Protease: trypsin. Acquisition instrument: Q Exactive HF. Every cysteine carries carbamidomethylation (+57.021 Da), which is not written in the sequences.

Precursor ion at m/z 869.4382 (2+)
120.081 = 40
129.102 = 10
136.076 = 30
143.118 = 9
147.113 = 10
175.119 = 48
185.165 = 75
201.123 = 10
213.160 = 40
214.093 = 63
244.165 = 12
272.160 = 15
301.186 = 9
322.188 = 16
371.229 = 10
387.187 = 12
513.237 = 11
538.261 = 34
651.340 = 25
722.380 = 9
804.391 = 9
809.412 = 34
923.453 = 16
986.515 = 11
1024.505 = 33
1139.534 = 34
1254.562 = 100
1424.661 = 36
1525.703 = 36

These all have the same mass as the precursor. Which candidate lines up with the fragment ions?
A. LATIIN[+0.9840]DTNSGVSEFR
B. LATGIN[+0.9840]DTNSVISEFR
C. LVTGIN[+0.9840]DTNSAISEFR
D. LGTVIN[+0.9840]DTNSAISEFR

C
Ion types: b and y; matched: 3 for A, 4 for B, 14 for C and 12 for D.

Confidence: near certain
Ion assignments:
m/z 1254.562: y11
m/z 185.165: a2
m/z 175.119: y1
m/z 120.081: imm F
m/z 213.160: b2
m/z 1424.661: y13
m/z 1525.703: y14
m/z 1139.534: y10
m/z 538.261: y4
m/z 809.412: y7
m/z 1024.505: y9
m/z 651.340: y5
m/z 322.188: y2
m/z 923.453: y8
m/z 272.160: int(TGI)
m/z 387.187: int(TGIN[+0.9840])
m/z 371.229: b4
m/z 201.123: int(VT)
m/z 722.380: y6
m/z 804.391: y15-NH3++